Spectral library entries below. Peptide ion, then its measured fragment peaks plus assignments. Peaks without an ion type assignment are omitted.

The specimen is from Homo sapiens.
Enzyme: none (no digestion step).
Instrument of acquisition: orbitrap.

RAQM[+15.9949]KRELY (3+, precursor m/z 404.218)
84.045 12 Imm-E-H2O
84.081 43 Imm-K-NH3
86.097 30 Imm-L/I
101.072 5 Imm-Q
102.056 5 Imm-E
104.053 3 Imm-M
112.088 6 Imm-R-NH3
136.076 100 Imm-Y
182.082 63 y1+
228.146 8 b2+
328.209 6 a3+
356.203 9 b3+
394.221 3 b6++
439.241 2 b4-CH4SO+
458.745 14 b7++
515.283 6 b8++
580.315 10 y4+
708.403 4 y5+
791.443 5 y6-CH4SO+
852.483 22 b7-CH4SO+
965.562 22 b8-CH4SO+
1210.642 70 precursor+
ID confidence: 99%

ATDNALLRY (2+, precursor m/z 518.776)
74.061 29 Imm-T
86.097 57 Imm-L/I
87.056 6 Imm-N
136.076 62 Imm-Y
145.098 58 a2+
155.082 23 b2-H2O+
173.093 40 b2+
182.082 20 y1+
217.083 9 internal TD
230.078 10 internal DN
270.110 13 b3-H2O+
301.114 7 internal DNA
338.182 29 y2+
385.139 9 b4-NH3+
402.163 6 b4+
451.267 60 y3+
456.170 7 b5-NH3+
473.199 6 b5+
564.351 78 y4+
635.388 51 y5+
732.406 7 y6-NH3+
749.432 66 y6+
847.436 12 y7-NH3+
864.459 100 y7+
ID confidence: 99%

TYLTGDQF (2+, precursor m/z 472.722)
74.061 9 a1+
84.045 31 Imm-Q-NH3
86.097 52 Imm-L/I
88.040 5 Imm-D
101.072 19 Imm-Q
120.081 84 Imm-F
136.076 40 Imm-Y
159.076 5 internal TG
166.086 63 y1+
173.056 6 internal GD
187.144 6 internal LT-CO
215.139 16 internal LT
237.123 100 a2+
244.092 5 internal DQ
249.159 10 internal YL-CO
265.118 61 b2+
274.103 9 internal TGD
276.134 8 y2-H2O+
277.119 25 y2-NH3+
277.153 3 internal YL
294.145 3 y2+
301.113 4 internal GDQ
360.191 3 b3-H2O+
378.203 11 b3+
387.188 13 internal LTGD
392.148 5 y3-NH3+
402.164 7 internal TGDQ
461.235 2 b4-H2O+
479.251 5 b4+
518.262 2 b5-H2O+
633.289 2 b6-H2O+
651.304 3 b6+
ID confidence: 98%

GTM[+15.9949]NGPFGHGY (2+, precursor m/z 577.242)
104.054 10 Imm-M
110.072 83 Imm-H
120.081 37 Imm-F
131.082 14 a2+
136.076 100 Imm-Y
159.077 13 b2+
182.082 40 y1+
376.162 21 y3+
433.183 35 y4+
677.302 32 y6+
734.333 36 y7+
831.348 14 y8-NH3+
848.371 26 y8+
ID confidence: 99%